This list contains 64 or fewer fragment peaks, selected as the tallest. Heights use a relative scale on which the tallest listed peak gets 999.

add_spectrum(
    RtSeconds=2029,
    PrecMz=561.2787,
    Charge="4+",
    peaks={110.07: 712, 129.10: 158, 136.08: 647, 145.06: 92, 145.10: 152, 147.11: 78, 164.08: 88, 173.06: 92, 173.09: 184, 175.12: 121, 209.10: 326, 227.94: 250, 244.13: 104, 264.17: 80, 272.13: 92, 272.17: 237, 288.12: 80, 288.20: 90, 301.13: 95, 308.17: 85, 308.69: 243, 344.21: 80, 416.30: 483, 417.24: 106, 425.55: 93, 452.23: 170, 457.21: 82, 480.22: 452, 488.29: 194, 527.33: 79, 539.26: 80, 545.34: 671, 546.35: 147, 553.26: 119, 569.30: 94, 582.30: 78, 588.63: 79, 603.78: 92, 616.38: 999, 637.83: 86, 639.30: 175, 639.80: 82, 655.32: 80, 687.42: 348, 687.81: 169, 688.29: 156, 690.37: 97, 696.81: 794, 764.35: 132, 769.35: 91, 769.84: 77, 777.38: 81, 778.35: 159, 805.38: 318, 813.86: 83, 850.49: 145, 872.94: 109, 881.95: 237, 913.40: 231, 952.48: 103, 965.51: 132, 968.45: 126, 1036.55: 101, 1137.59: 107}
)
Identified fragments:
| m/z | ion |
|---|---|
| 147.11 | y(1) +K |
| 416.30 | y(3) +IR |
| 545.34 | y(4) +E |
| 616.38 | y(5) +A |
| 308.69 | y(5)(2+) |
| 687.42 | y(6) +A |
| 344.21 | y(6)(2+) |
| 850.49 | y(7) +Y |
| 965.51 | y(8) +D |
| 1036.55 | y(9) +A |
| 1137.59 | y(10) +T |
| 569.30 | y(10)(2+) |
| 637.83 | y(11)(2+) +H |
| 425.55 | y(11)(3+) |
| 881.95 | y(15)(2+) |
| 173.06 | b(2) +N[Deamidated]G |
| 272.13 | b(3) +V |
| 480.22 | b(5) +AH |
| 805.38 | b(8) +PID |
| 968.45 | b(9) +Y |
| 553.26 | b(10)(2+) +H |
| 603.78 | b(11)(2+) +T |
| 639.30 | b(12)(2+) +A |
| 696.81 | b(13)(2+) +D |
| 778.35 | b(14)(2+) +Y |
| 813.86 | b(15)(2+) +A |
| 129.10 | y(1)-18 |
| 527.33 | y(4)-18 |
| 264.17 | y(4)-18(2+) |
| 872.94 | y(15)-18(2+) |
| 687.81 | b(13)-18(2+) |
| 769.35 | b(14)-18(2+) |
| 769.84 | b(14)-17(2+) |
| 145.06 | a(2) |
| 244.13 | a(3) |
| 452.23 | a(5) |
| 145.10 | int. TA-28 |
| 173.09 | int. TA |
| 209.10 | int. AH |
| 288.12 | int. TAD |
| 301.13 | int. YH |
| 308.17 | int. VAH |
| 110.07 | imm(H) |
| 136.08 | imm(Y) |
Top hit: N[Deamidated]GVAHPIDYHTADYAAEIRK
Chance of being right: 98%
Modifications: deamidation on N1 | Calculated mass: 2241.0814 Da | Mass error: +1.9 ppm | Explained intensity: 80% | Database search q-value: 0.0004 | Neutral mass: 2241.086 Da

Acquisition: Organisms in this study: Mus musculus and Heterocephalus glaber. The sample: extract: in-gel tryptic digest. Digestion was done with trypsin. How were the spectra acquired? On Orbitrap Exploris 480, using HCD.